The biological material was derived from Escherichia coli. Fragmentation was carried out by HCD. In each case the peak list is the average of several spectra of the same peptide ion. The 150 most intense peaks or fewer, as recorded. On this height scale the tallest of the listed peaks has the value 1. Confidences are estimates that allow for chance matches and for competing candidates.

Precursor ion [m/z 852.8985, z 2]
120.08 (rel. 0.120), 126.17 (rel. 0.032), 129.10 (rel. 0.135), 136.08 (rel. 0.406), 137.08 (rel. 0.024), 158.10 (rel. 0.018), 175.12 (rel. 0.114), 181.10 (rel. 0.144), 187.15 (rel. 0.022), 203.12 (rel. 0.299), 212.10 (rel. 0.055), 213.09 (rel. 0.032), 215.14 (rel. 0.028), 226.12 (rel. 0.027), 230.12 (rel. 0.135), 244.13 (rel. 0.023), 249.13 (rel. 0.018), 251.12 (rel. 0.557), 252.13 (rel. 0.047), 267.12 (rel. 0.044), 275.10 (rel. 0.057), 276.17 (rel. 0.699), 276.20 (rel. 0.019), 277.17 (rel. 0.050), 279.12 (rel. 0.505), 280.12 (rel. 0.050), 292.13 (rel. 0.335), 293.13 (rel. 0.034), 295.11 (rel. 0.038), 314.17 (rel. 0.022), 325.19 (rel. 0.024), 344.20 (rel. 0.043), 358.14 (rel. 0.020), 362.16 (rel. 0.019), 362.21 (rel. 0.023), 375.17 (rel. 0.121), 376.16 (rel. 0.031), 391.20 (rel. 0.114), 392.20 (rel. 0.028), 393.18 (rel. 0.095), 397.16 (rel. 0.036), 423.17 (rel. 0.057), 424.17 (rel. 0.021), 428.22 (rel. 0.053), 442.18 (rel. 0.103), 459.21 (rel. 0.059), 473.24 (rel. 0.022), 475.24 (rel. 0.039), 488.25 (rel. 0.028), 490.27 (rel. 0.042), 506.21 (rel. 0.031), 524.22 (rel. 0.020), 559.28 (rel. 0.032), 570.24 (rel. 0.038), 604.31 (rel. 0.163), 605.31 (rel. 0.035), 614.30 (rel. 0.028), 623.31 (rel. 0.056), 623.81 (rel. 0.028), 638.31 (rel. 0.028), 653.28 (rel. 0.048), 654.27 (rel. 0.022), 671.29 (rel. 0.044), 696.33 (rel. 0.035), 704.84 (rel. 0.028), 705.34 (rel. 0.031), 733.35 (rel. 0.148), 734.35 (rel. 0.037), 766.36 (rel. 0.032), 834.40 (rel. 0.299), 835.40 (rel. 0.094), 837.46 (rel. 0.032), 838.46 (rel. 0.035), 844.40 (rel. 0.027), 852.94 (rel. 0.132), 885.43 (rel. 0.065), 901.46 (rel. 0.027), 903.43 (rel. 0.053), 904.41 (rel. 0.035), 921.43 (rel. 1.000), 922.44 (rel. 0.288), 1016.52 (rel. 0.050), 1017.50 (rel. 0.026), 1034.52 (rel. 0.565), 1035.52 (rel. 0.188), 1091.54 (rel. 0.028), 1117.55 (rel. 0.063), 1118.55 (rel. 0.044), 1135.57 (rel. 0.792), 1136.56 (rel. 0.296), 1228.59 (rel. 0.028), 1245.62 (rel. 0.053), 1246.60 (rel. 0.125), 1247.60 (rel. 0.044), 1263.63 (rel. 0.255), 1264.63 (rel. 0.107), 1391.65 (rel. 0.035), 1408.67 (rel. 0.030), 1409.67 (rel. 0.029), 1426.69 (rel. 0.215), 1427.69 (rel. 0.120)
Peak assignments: 175.12: y1; 276.17: y2; 391.20: y3; 490.27: y4; 604.31: y5; 733.35: y6; 834.40: y7; 921.43: y8; 1034.52: y9; 1135.57: y10; 1263.63: y11; 1426.69: y12; 279.12: b2; 442.18: b3; 570.24: b4; 671.29: b5; 158.10: y1-17; 473.24: y4-17; 903.43: y8-18; 904.41: y8-17; 1117.55: y10-18; 559.28: y10-18^2; 1245.62: y11-18; 1246.60: y11-17; 623.31: y11-18^2; 1408.67: y12-18; 704.84: y12-18^2; 705.34: y12-17^2; 653.28: b5-18; 766.36: b6-18; 251.12: a2; 187.15: TL-28 internal; 212.10: QT-18 internal; 215.14: TL internal; 230.12: QT internal; 267.12: MY-28 internal; 292.13: YQ internal; 295.11: MY internal; 375.17: YQT-18 internal; 393.18: YQT internal; 423.17: MYQ internal; 524.22: MYQT internal; 120.08: imm(F); 136.08: imm(Y); 137.08: imm(Y) M+1; 252.13: a2 M+1; 277.17: y2 M+1; 280.12: b2 M+1; 293.13: YQ internal M+1; 392.20: y3 M+1; 424.17: MYQ internal M+1; 605.31: y5 M+1; 623.81: y11-18^2 M+1; 654.27: b5-18 M+1; 734.35: y6 M+1; 835.40: y7 M+1; 922.44: y8 M+1; 1035.52: y9 M+1; 1118.55: y10-18 M+1; 1136.56: y10 M+1; 1247.60: y11-17 M+1; 1264.63: y11 M+1; 1409.67: y12-18 M+1; 1427.69: y12 M+1
ID: FMYQTLSTENVDTR (firm, 99%)
Formula: C73H113N19O26S; Calculated monoisotopic mass: 1703.7825 Da; Explained intensity: 84%; Stretches of unproven order: F1-M2